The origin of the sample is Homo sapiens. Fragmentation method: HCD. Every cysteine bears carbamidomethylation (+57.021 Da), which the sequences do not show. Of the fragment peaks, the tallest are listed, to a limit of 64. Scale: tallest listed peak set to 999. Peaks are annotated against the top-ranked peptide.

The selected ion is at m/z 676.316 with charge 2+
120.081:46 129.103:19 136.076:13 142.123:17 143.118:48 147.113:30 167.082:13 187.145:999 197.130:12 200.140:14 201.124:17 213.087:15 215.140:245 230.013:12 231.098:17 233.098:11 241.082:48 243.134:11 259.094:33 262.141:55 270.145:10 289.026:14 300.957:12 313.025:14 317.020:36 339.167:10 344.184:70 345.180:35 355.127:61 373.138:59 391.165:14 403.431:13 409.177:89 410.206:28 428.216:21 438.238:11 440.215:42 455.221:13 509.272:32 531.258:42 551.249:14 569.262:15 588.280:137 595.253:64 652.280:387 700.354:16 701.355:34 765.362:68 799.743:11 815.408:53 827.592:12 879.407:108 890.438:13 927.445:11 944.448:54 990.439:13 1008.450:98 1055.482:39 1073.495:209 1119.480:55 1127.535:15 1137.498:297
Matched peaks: y1-H2O 129.10, y1 147.11, a2 187.15, b2-H2O 197.13, b2 215.14, int. EE-CO 231.10, int. EE-H2O 241.08, int. IE 243.13, int. EE 259.09, y2 262.14, b3 344.18, y3-CH4SO 345.18, int. EEN-H2O 355.13, int. EEN 373.14, y3-H2O 391.17, y3 409.18, y4-CH4SO 531.26, b5-H2O 569.26, y5-CH4SO 588.28, y4 595.25, y5 652.28, b6 700.35, y6 765.36, y7-CH4SO 815.41, y7 879.41, y8-CH4SO 944.45, y8-H2O 990.44, y8 1008.45, y9-CH4SO 1073.50, y9-H2O 1119.48, y9 1137.50
First choice: TIEENIGWM[Oxidation]DK, 0.99
PTMs: oxidation on M9 | Chemical formula: C58H90N14O21S | Intensity explained: 85% | Bond coverage: 9 of 10 | Species: Homo sapiens